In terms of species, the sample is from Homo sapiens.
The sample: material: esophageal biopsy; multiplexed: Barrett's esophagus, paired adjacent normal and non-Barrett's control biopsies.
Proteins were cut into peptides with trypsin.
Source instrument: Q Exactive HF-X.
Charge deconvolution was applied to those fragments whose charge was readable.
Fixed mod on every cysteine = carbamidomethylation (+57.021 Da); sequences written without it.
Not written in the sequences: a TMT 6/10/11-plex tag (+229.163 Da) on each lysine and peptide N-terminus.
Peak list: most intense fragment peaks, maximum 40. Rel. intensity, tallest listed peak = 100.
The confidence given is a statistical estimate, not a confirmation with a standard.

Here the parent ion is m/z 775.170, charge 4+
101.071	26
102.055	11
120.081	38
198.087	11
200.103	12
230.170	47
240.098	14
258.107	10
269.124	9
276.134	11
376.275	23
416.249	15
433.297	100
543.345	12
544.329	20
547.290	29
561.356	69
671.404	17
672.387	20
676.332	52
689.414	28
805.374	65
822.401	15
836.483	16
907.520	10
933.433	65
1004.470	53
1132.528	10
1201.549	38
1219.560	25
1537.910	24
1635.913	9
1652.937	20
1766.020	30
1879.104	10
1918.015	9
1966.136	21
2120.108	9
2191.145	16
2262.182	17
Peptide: WMEEQAQSLIDKTTAAFQQGK (0.99)
Chemical formula: C129[13C]12H224N31[15N]3O41S | Intensity explained: 97% | Source protein: U1 small nuclear ribonucleoprotein C (SNRPC, P09234) | Position in protein: 41-61 | Taxon: Homo sapiens
Ion assignments: 376.275 (y1) | 433.297 (y2) | 561.356 (y3) | 689.414 (y4) | 836.483 (y5) | 907.520 (y6) | 1537.910 (y10) | 1652.937 (y11) | 1766.020 (y12) | 1879.104 (y13) | 1966.136 (y14) | 416.249 (b1) | 547.290 (b2) | 676.332 (b3) | 805.374 (b4) | 933.433 (b5) | 1004.470 (b6) | 1132.528 (b7) | 1219.560 (b8) | 1918.015 (b12) | 2120.108 (b14) | 2191.145 (b15) | 2262.182 (b16) | 543.345 (y3-18) | 544.329 (y3-17) | 671.404 (y4-18) | 672.387 (y4-17) | 1635.913 (y11-17) | 1201.549 (b8-18) | 200.103 (int. QA) | 240.098 (int. EQ-18) | 258.107 (int. EQ) | 276.134 (int. FQ) | 101.071 (imm. Q) | 102.055 (imm. E) | 120.081 (imm. F) | 230.170 (intact tag)